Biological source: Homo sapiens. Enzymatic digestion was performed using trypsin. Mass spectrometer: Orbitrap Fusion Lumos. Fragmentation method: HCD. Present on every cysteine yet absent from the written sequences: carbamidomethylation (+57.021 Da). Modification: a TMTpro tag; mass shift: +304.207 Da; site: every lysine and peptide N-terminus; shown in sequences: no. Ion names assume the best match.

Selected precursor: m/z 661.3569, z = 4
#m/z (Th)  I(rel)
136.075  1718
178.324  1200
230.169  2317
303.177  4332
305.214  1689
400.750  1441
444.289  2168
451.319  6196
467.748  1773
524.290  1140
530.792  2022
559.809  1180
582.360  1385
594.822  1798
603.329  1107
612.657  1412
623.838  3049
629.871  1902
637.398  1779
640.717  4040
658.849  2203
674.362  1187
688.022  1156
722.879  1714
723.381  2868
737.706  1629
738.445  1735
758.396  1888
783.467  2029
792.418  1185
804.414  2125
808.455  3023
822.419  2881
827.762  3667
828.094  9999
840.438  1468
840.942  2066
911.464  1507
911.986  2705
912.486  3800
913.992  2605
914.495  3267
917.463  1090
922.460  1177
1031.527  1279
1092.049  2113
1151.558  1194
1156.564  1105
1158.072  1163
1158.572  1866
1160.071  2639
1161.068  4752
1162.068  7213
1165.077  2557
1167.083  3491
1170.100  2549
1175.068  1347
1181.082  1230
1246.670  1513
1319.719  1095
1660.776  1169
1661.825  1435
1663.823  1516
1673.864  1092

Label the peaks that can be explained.
mz,ion
451.319,y1
582.360,y2
808.455,y4
400.750,b4^2+
530.792,b6^2+
594.822,b7^2+
658.849,b8^2+
722.879,b9^2+
758.396,b10^2+
783.467,b4-NH3
1661.825,b11-NH3
136.075,Y immonium
305.214,cleaved tag
723.381,b9^2+ iso1

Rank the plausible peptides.
RPLEMEQQQAYRPEMK
Confidence: near certain, 99%

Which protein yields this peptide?
Heterogeneous nuclear ribonucleoprotein U-like protein 1 (HNRNPUL1, Q9BUJ2), residues 127 to 142.

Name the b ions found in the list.
b4, b6, b7, b8, b9 and b10.